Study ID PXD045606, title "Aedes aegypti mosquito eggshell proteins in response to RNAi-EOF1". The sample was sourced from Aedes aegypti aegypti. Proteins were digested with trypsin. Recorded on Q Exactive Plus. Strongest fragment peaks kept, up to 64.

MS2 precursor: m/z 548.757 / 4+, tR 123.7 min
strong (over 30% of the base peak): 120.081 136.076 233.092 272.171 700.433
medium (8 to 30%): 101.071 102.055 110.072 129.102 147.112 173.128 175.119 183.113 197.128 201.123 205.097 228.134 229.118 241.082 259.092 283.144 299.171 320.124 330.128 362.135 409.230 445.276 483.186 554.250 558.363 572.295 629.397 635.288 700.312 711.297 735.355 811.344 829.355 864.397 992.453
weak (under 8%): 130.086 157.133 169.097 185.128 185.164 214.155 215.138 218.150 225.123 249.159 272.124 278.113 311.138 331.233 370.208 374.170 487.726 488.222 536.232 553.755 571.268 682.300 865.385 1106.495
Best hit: EVYFGDVIYNQEYYHPR [almost certain]
Molecular formula: C103H138N24O30; Theoretical neutral mass: 2191.0011 Da; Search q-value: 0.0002
Fragment ions: imm Y at 136.08 | imm F at 120.08 | y_2 at 272.17 | a_1 at 102.06 | int(FG) at 205.10 | y_1 at 175.12 | imm H at 110.07 | a_2 at 201.12 | y_5 at 735.36 | y_6 at 864.40 | int(YFGD) at 483.19 | y_4 at 572.30 | y_3 at 409.23 | int(FGD) at 320.12 | int(YF-28) at 283.14 | y_9^2 at 635.29 | y_7 at 992.45 | imm Q at 101.07 | b_2 at 229.12 | b_6 at 711.30 | y_7-17^2 at 488.22 | int(YN) at 278.11 | y_8 at 1106.50 | b_3-18 at 374.17 | y_8^2 at 553.76 | y_7-18^2 at 487.73 | int(YF) at 311.14 | int(GDV) at 272.12